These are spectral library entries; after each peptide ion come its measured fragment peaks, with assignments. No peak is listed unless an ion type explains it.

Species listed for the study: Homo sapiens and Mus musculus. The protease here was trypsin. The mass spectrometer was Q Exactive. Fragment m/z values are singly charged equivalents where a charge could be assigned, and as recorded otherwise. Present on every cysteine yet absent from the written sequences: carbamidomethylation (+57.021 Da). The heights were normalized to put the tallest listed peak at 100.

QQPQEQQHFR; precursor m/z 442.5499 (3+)
101.07; 52 = a(1)
102.06; 20 = imm(E)
110.07; 47 = imm(H)
112.09; 7 = imm(R-17)
158.09; 7 = y(1)-17
175.12; 56 = y(1)
239.11; 59 = b(2)-18
240.10; 53 = b(2)-17
257.12; 12 = b(2)
322.19; 58 = y(2)
355.16; 13 = internal PQE
357.18; 12 = y(8)^3+
459.25; 71 = y(3)
464.23; 16 = b(4)-18
477.73; 7 = y(7)-18^2+
587.31; 51 = y(4)
593.27; 15 = b(5)-18
715.36; 34 = y(5)
827.38; 10 = y(6)-17
844.40; 100 = y(6)
955.43; 7 = y(7)-17
972.47; 47 = y(7)
1069.52; 44 = y(8)
Confidence in the match: high

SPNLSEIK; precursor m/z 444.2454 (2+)
70.07; 100 = imm(P)
84.05; 5 = imm(E-18)
84.08; 18 = imm(K-17)
86.10; 80 = imm(L/I)
87.06; 27 = imm(N)
102.06; 5 = imm(E)
129.10; 30 = y(1)-18
130.09; 22 = y(1)-17
147.11; 45 = y(1)
157.10; 61 = a(2)
167.08; 3 = b(2)-18
173.13; 15 = internal LS-28
183.11; 3 = internal LS-18
184.11; 5 = internal PN-28
185.09; 26 = b(2)
200.14; 11 = internal NL-28
201.12; 7 = internal LS
212.10; 19 = internal PN
217.08; 6 = internal SE
228.13; 11 = internal NL
242.19; 5 = y(2)-18
260.20; 53 = y(2)
281.12; 6 = b(3)-18
282.11; 5 = b(3)-17
299.14; 9 = b(3)
312.16; 5 = internal LSE-18
325.19; 7 = internal PNL
330.17; 8 = internal LSE
371.23; 6 = y(3)-18
384.22; 5 = a(4)
389.24; 5 = y(3)
412.22; 8 = b(4)
476.27; 35 = y(4)
541.26; 7 = internal PNLSE
589.36; 27 = y(5)
686.37; 4 = y(6)-17
703.40; 34 = y(6)
783.42; 15 = y(7)-17
800.45; 50 = y(7)
Confidence in the match: high

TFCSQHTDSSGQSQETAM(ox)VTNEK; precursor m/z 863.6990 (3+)
216.10; 19 = internal SQ
221.13; 100 = a(2)
249.12; 16 = b(2)
258.11; 8 = internal QE
276.15; 7 = y(2)
345.14; 15 = internal SQE
390.20; 39 = y(3)
491.25; 51 = y(4)
574.77; 8 = y(10)-18^2+
590.31; 29 = y(5)
673.35; 27 = y(6)-64
737.35; 23 = y(6)
744.39; 20 = y(7)-64
808.39; 32 = y(7)
845.44; 23 = y(8)-64
909.43; 49 = y(8)
960.35; 11 = b(8)-17
974.48; 27 = y(9)-64
977.37; 17 = b(8)
1038.48; 46 = y(9)
1149.51; 12 = y(10)-17
1189.57; 10 = y(11)-64
1190.45; 23 = b(11)-18
1253.57; 10 = y(11)
1336.52; 39 = b(12)
1405.54; 9 = b(13)-18
Confidence in the match: high